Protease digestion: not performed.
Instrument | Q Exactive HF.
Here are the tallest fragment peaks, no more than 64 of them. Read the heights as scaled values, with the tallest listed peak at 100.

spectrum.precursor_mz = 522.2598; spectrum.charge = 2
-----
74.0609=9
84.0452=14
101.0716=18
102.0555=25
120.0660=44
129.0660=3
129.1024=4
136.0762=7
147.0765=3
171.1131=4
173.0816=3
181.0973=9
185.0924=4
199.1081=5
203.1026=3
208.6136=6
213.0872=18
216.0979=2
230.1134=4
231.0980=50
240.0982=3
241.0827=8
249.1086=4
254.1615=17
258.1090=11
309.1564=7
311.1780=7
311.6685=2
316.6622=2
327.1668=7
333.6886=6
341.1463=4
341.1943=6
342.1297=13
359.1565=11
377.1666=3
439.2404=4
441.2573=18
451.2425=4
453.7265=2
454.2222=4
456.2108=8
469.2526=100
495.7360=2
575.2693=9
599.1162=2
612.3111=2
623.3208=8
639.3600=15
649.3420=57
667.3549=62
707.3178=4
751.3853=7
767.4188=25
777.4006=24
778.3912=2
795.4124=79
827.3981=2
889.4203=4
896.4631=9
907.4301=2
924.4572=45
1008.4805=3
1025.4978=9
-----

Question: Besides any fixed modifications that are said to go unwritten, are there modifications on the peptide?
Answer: No modifications to list.

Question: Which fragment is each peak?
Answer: 120.0660 y1, 249.1086 y2, 377.1666 y3, 575.2693 y5, 254.1615 b2, 341.1943 b3, 469.2526 b4, 667.3549 b6, 795.4124 b7, 924.4572 b8, 102.0555 y1-H2O, 231.0980 y2-H2O, 359.1565 y3-H2O, 451.2425 b4-H2O, 649.3420 b6-H2O, 777.4006 b7-H2O, 778.3912 b7-NH3, 907.4301 b8-NH3, 453.7265 b8-H2O^2+, 454.2222 b8-NH3^2+, 441.2573 a4, 639.3600 a6, 767.4188 a7, 896.4631 a8, 171.1131 int. PT-CO, 181.0973 int. PT-H2O, 185.0924 int. PS, 199.1081 int. PT, 216.0979 int. SQ, 230.1134 int. TQ, 240.0982 int. QE-H2O, 258.1090 int. QE, 309.1564 int. QPT-H2O, 327.1668 int. QPT, 456.2108 int. PTQE, 74.0609 immonium T, 84.0452 immonium E-H2O, 101.0716 immonium Q

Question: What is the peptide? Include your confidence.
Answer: RPSQPTQET (99%)